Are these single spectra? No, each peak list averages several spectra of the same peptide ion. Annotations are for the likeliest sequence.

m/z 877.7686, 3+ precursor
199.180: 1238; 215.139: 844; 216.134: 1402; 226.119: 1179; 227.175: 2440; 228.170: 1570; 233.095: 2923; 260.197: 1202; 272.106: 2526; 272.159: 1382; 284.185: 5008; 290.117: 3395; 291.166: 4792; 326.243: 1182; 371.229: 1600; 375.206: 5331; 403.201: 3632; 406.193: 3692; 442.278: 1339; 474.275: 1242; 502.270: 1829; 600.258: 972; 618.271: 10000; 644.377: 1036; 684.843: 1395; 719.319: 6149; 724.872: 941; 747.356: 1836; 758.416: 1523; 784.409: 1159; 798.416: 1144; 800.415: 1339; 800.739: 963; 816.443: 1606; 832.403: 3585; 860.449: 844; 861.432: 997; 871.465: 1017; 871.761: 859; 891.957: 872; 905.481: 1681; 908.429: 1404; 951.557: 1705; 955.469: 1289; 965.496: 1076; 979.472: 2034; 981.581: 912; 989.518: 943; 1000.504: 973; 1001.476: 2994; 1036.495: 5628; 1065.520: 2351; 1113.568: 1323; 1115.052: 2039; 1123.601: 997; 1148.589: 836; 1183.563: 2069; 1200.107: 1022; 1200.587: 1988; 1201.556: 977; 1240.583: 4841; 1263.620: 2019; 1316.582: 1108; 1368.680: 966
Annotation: 291.166 (y3); 406.193 (y4); 618.271 (y6); 719.319 (y7); 832.403 (y8); 979.472 (y9); 1036.495 (y10); 1183.563 (y11); 1240.583 (y12); 1368.680 (y13); 684.843 (y13^2+); 908.429 (y17^2+); 1001.476 (y18^2+); 1065.520 (y19^2+); 1115.052 (y20^2+); 1200.107 (y22^2+); 800.415 (y22^3+); 233.095 (b2); 290.117 (b3); 403.201 (b4); 502.270 (b5); 816.443 (b7); 1148.589 (b10); 1263.620 (b11); 724.872 (b13^2+); 216.134 (y2-18); 600.258 (y6-18); 272.106 (b3-18); 375.206 (a4); 474.275 (a5); 871.761 (prec-18^3+); 215.139 (int(IT)); 228.170 (int(VK)); 272.159 (int(TGI)); 371.229 (int(TGIV)); 800.739 (y22^3+ 13C)
Ranking: {"MTGIVKWFNADKGFGFITPDDGSK": "75%", "MTGLVKWFNADKGFGFITPDDGSK": "20%"}
I/L variants: identical fragment masses.

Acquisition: Species sampled: Escherichia coli. Frag. method: HCD.